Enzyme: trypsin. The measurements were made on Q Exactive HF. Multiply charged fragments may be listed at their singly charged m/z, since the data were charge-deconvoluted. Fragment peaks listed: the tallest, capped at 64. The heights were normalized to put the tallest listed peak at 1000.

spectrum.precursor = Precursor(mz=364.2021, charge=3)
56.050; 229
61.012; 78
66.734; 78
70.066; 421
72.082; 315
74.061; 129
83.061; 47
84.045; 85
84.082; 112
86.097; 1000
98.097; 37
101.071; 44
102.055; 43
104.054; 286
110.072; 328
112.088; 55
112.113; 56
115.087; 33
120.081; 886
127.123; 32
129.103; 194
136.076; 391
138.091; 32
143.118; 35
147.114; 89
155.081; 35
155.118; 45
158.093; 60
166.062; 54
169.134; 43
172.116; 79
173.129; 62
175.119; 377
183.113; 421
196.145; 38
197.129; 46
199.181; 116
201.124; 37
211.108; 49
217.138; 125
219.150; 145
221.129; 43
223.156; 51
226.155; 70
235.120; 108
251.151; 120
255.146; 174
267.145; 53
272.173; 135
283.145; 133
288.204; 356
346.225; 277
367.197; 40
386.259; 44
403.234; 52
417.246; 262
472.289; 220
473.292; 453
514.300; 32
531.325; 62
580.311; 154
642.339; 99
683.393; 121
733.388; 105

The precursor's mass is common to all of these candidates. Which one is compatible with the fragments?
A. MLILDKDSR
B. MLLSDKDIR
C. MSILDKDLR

Chosen: B (MLLSDKDIR). Count the b and y ions that match: 3 for A, 6 for B and 4 for C.

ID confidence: very high, 99%
Peak annotations:
L/I immonium: 86.097
y1: 175.119
y2: 288.204
M immonium: 104.054
a2: 217.138
K-NH3 immonium: 84.082
y6: 733.388
y4: 531.325
y1-NH3: 158.093
R-NH3 immonium: 112.088
y3: 403.234
y6^2+: 367.197
y4-NH3: 514.300